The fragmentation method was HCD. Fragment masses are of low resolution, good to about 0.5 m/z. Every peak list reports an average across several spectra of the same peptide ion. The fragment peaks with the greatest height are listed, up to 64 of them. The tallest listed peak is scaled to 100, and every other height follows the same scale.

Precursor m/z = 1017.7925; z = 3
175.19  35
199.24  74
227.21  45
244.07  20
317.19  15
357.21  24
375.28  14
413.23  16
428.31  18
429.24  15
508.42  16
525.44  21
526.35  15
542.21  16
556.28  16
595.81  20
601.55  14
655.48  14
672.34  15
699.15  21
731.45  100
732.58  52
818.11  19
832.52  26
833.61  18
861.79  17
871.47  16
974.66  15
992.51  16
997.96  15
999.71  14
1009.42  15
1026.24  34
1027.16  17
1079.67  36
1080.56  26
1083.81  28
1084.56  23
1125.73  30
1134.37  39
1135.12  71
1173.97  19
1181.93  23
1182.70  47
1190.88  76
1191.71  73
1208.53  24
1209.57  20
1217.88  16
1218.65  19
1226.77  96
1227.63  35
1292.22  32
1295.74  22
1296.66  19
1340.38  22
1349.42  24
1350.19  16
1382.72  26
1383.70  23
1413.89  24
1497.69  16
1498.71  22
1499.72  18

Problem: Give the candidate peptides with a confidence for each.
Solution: LLENMALTDNNTSHDSSESC(cam)TPGTTSIR
Probability: 99%
Next best: none in contention

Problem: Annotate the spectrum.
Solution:
mz,ion
175.19,y1
375.28,y3
731.45,y7
832.52,y8
992.51,y9
1079.67,y10
1208.53,y11
1295.74,y12
1382.72,y13
1497.69,y14
818.11,y15++
1026.24,y19++
1083.81,y20++
1134.37,y21++
1190.88,y22++
227.21,b2
672.34,b6
199.24,a2
861.79,y16++ or y24+++
732.58,y7 M+1
1080.56,y10 M+1
1296.66,y12 M+1
1383.70,y13 M+1

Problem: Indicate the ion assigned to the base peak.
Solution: Ion: y7. m/z: 731.45. Corresponds to the last 7 residues (PGTTSIR), charge 1+.

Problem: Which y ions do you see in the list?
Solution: y1, y3, y7, y8, y9, y10, y11, y12, y13, y14, y15, y19, y20, y21 and y22.

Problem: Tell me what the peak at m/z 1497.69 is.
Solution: The m/z 1497.69 peak is y14, meaning the last 14 residues (DSSESCTPGTTSIR), charge 1+.